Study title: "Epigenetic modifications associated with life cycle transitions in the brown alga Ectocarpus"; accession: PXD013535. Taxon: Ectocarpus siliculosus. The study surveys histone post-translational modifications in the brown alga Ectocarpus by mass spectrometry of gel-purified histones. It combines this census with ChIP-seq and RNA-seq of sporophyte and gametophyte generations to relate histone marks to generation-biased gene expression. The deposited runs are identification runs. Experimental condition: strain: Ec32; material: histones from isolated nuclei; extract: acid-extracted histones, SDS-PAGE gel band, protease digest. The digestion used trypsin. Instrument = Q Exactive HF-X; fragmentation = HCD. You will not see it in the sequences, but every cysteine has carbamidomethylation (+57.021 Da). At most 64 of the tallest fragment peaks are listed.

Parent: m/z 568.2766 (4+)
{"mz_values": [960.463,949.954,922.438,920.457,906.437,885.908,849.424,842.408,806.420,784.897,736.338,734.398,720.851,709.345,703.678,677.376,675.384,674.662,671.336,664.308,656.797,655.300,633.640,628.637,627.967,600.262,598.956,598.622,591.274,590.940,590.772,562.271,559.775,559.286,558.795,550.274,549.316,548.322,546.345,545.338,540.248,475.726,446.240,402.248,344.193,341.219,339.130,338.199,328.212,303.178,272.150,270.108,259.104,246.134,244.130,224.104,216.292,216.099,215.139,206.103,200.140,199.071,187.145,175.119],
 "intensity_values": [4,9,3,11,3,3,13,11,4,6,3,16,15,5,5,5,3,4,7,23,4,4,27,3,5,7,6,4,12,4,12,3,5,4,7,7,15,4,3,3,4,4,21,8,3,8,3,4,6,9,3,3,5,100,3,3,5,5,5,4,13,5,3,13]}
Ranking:
- GSNISQDKIFTECDESRRK: 99%
Modifications: only the fixed ones
Molecular formula: C92H152N30O35S
Theoretical neutral mass: 2269.0757 Da
Precursor mass error: +0.7 ppm
Share of listed intensity explained: 29%
Bonds covered: 13 of 18
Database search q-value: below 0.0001
Protein match: Pyruvate kinase (Esi_0349_0012, D7FYR2)
Protein positions: 7-25
Taxon: Ectocarpus siliculosus
Precursor neutral mass: 2269.077 Da
What each peak is: 259.104 = b3; 338.199 = y5++; 475.726 = y7++; 540.248 = y8++; 546.345 = y4; 590.772 = y9++; 591.274 = y9++ isotope; 633.640 = y15+++; 655.300 = y10-H2O++; 664.308 = y10++; 671.336 = y16+++; 675.384 = y5; 709.345 = y17+++; 720.851 = y11++; 784.897 = y12++; 842.408 = y13++; 906.437 = y14++; 949.954 = y15++